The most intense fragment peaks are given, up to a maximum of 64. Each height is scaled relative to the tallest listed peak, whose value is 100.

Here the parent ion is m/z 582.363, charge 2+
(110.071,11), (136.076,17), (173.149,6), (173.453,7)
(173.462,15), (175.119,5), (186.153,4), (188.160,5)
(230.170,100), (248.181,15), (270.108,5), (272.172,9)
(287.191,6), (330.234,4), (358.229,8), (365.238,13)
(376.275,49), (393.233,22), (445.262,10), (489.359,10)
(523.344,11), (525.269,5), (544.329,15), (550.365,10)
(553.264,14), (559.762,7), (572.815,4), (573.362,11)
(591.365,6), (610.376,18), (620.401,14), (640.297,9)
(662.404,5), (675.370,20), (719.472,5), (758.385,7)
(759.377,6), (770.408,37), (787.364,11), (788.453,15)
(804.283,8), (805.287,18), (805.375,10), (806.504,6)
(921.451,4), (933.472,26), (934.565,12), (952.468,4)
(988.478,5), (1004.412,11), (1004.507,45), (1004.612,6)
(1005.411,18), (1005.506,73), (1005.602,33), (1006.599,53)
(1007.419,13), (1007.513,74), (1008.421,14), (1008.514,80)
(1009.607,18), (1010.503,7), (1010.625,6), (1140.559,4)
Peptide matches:
* (+229.16)-GASVMIK(+229.16), probability 99%
Modified residues: a TMT 6/10/11-plex tag on the N-terminus and a TMT 6/10/11-plex tag on K7 | Monoisotopic mass: 1162.7150 Da | Share of listed intensity explained: 25% | Bonds covered: 6 of 6 | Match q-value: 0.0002 | Protein match: DmX-like protein 1 (DMXL1, Q9Y485) | Protein's organism: Homo sapiens | Measured neutral mass: 1162.711 Da | Order taken from the database: none
Marked peaks:
230.170: intact tag
376.275: y1
675.370: b5
788.453: b6
544.329: b4
620.401: y3
573.362: precursor-H2O++
489.359: y2
445.262: b3
358.229: b2
806.504: y5
287.191: b1
719.472: y4
330.234: a2

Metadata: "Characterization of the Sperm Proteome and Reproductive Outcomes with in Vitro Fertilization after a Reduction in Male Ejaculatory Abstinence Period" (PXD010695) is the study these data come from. Sample species: Homo sapiens. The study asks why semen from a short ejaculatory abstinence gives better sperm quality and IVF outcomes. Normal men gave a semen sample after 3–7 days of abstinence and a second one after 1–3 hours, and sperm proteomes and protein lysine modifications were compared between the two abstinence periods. Sample details: material: sperm from semen; clinical group: normal. Peptides were generated by digestion with trypsin. Precursors were fragmented using HCD; instrument: Orbitrap Fusion.